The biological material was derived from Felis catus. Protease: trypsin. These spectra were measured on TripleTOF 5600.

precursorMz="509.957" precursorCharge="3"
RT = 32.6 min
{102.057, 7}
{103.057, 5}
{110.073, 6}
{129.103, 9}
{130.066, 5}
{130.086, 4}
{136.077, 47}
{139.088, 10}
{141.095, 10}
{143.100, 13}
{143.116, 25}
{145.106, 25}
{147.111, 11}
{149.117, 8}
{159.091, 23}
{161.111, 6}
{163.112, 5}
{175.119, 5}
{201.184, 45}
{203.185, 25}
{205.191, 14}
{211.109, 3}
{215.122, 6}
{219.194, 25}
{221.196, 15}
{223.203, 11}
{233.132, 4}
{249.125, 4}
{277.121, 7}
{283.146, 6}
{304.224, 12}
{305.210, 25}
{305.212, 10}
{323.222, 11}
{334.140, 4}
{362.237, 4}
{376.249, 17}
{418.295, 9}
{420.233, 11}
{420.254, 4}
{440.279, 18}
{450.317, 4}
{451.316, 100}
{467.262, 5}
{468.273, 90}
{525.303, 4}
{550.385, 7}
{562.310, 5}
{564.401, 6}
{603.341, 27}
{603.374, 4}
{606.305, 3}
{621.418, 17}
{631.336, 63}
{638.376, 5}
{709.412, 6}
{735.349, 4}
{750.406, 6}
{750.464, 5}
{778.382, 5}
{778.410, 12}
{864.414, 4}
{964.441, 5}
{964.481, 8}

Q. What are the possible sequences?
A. [iTRAQ8plex]-YYFEGIK[iTRAQ8plex] (0.99)

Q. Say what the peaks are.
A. 136.077 [immonium Y] | 305.212 [tag ion] | 334.140 [int FEG] | 440.279 [a1] | 451.316 [y1] | 468.273 [b1] | 564.401 [y2] | 603.341 [a2] | 621.418 [y3] | 631.336 [b2] | 750.406 [a3] | 750.464 [y4] | 778.410 [b3] | 964.481 [b5]